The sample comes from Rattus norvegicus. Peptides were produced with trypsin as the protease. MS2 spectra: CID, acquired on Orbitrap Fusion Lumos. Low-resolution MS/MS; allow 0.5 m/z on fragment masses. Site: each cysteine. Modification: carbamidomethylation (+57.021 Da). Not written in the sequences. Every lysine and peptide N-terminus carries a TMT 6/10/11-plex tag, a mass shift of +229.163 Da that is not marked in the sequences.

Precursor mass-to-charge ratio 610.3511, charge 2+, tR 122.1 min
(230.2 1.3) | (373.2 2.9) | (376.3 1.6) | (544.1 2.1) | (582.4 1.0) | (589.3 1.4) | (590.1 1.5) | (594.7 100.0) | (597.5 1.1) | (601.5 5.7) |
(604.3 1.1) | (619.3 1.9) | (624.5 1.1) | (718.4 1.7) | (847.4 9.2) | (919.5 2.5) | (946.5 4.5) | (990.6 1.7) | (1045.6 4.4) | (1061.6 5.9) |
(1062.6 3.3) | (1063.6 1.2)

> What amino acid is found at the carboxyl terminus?
Arginine, i.e. R.

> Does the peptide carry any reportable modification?
No, none.

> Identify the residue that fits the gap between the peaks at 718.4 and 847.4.
The gap comes to 129.0. The residue that fits is glutamate (E), residue mass 129.0.

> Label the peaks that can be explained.
373.2: y3 +VVR
919.5: y8
619.3: b4
718.4: b5 +V
847.4: b6 +E
946.5: b7 +V
1045.6: b8 +V

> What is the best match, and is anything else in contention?
  AGNFVEVVR - 99%

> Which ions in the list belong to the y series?
y3 and y8.

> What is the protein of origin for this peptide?
DnaJ homolog subfamily B member 11 (Dnajb11, Q6TUG0), residues 147 to 155.

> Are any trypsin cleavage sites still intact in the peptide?
Count: 0.

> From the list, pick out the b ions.
b4, b5, b6, b7 and b8.